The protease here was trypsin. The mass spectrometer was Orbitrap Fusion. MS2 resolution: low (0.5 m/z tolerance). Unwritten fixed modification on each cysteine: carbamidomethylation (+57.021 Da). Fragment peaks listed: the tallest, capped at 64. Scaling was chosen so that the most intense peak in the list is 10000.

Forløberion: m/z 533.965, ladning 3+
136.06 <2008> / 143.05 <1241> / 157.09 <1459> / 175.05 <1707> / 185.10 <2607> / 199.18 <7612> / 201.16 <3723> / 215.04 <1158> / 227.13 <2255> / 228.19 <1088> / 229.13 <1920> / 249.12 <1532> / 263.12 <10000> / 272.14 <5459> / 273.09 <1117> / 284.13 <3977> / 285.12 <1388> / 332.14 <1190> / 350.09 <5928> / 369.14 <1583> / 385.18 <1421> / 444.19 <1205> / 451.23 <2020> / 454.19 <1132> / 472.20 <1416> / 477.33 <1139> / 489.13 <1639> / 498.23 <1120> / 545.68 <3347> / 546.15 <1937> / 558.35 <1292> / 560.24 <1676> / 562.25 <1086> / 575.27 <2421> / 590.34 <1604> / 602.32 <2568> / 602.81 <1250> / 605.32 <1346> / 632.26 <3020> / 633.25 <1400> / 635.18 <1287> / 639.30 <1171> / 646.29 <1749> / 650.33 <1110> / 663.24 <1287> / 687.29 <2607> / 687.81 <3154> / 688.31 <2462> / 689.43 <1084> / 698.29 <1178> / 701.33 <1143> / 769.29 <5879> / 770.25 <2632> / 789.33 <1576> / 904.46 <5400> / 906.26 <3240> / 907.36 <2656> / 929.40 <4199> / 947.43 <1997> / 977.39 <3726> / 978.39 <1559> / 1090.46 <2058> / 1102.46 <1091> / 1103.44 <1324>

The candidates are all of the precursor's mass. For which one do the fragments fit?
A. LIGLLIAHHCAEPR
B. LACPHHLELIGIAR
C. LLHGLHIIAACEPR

LIGLLIAHHCAEPR, candidate A.

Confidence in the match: 99%
Annotated peaks:
157.09 y1-H2O
175.05 y1
199.18 a2
201.16 y3^2
227.13 b2
272.14 y2
284.13 b3
385.18 y6^2
454.19 y4-H2O or y7^2
472.20 y4
489.13 y8^2
545.68 y9^2
602.32 y10^2
632.26 y5
633.25 y5 M+1
687.81 y12^2
769.29 y6
770.25 y6 M+1
906.26 y7
977.39 y8
978.39 y8 M+1
1090.46 y9